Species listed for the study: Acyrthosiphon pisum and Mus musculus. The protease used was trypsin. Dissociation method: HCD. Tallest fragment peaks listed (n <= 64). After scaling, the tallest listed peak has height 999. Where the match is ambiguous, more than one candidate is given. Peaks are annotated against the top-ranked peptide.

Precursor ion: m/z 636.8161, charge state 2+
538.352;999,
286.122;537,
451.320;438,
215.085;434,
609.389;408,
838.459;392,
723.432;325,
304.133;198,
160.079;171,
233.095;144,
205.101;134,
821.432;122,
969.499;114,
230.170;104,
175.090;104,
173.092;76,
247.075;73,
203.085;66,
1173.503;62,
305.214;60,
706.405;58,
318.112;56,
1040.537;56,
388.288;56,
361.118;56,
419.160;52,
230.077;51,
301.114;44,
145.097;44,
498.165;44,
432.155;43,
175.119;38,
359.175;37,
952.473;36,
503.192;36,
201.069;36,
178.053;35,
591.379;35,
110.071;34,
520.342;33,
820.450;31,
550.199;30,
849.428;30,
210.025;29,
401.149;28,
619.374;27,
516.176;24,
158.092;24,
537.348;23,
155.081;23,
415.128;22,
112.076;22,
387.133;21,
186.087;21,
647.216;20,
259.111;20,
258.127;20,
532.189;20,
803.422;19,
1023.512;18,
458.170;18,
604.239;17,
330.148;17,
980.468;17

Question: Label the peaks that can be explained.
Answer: 451.320 (y1 +K(tmtpro)), 538.352 (y2 +S), 609.389 (y3 +A), 723.432 (y4 +N), 838.459 (y5 +D), 969.499 (y6 +M), 1040.537 (y7 +A), 233.095 (b2 +MT), 304.133 (b3 +A), 550.199 (b5 +MD), 520.342 (y2-H2O), 591.379 (y3-H2O), 706.405 (y4-NH3), 820.450 (y5-H2O), 821.432 (y5-NH3), 952.473 (y6-NH3), 1023.512 (y7-NH3), 215.085 (b2-H2O), 286.122 (b3-H2O), 532.189 (b5-H2O), 647.216 (b6-NH3), 205.101 (a2), 145.097 (int. TA-CO), 155.081 (int. TA-H2O), 158.092 (int. NA-CO), 173.092 (int. TA), 175.090 (int. AM-CO), 186.087 (int. NA), 203.085 (int. AM), 230.077 (int. DN), 247.075 (int. MD), 301.114 (int. DNA), 318.112 (int. AMD), 361.118 (int. MDN), 419.160 (int. TAMD), 432.155 (int. AMDN), 305.214 (tag ion)

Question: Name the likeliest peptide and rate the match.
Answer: {"MTAMDNASK(tmtpro)": "99%"}

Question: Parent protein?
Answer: ATP synthase F(1) complex subunit gamma, mitochondrial (Atp5f1c, Q91VR2, Mus musculus), residues 254 to 262; the same sequence is also encoded elsewhere (other genes: 1).

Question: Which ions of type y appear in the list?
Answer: y1, y2, y3, y4, y5, y6 and y7.

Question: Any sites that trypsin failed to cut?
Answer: There are none.